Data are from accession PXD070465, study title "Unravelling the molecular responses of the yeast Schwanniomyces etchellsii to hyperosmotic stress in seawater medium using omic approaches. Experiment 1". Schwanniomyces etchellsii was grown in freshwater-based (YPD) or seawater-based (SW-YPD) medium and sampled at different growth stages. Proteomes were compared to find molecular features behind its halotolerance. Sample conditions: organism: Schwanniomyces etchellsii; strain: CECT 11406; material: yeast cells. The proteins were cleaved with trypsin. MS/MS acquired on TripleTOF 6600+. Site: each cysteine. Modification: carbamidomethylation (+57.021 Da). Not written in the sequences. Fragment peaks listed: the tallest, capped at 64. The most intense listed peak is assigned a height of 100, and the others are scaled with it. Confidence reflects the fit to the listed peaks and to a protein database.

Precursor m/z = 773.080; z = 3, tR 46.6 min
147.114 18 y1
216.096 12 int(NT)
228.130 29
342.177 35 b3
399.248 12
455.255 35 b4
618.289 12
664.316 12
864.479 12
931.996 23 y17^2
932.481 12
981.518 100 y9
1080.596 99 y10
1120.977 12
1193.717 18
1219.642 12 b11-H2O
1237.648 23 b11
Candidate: NLNIPEDINTLVSEVYVSAVK (fairly confident)
Modifications: none
Formula: C103H169N25O35